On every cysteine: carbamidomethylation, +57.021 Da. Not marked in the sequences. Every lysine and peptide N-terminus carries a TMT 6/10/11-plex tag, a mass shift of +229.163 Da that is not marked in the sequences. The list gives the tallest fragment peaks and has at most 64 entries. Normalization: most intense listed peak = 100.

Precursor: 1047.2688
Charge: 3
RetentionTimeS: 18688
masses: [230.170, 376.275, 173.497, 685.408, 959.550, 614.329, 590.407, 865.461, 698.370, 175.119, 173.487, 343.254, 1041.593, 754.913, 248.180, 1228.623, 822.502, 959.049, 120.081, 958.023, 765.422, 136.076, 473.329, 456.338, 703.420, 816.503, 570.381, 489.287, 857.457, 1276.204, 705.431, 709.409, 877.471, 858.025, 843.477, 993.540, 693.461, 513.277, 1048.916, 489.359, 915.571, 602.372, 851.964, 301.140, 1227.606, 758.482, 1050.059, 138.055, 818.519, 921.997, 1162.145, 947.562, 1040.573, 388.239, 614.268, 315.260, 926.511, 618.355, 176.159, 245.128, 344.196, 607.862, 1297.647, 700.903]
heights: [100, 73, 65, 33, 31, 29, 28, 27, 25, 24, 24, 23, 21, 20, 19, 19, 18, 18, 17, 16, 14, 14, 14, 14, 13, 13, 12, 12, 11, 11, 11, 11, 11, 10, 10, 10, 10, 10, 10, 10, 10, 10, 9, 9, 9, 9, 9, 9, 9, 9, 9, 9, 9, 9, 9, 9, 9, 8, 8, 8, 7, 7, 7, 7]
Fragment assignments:
- 136.076: Y immonium
- 230.170: tag ion
- 376.275: y1+
- 388.239: b2+
- 489.287: b3+
- 489.359: y2+
- 590.407: y3+
- 602.372: b4+
- 685.408: b5-H2O+
- 693.461: b9++
- 703.420: b5+
- 705.431: y4+
- 816.503: b6+
- 818.519: y5+
- 822.502: b11++
- 858.025: b12++
- 915.571: b7+
- 947.562: y6+
- 959.049: b14++
- 959.550: b14++ iso1
- 1040.573: b15++
- 1041.593: p-NH3+++
Possible identities:
1. GTTITLVLKEEASDYLELDTIK - 0.99
Modified residues: only the fixed ones
Formula: C133[13C]12H242N27[15N]3O45
Monoisotopic mass: 3138.7884 Da
Error: -1.2 ppm
Explained intensity: 44%
Bonds covered: 17 of 21
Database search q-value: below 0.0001
Observed mass: 3138.785 Da
Order taken from the database: G1-T2, L8-K9, S13-D14

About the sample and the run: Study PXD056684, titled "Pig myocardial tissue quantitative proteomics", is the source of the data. Sample organism: Sus scrofa domesticus. Sample details: strain: Large White; material: myocardial tissue. Protein digestion was performed with trypsin. Spectra were recorded on Orbitrap Fusion using HCD fragmentation.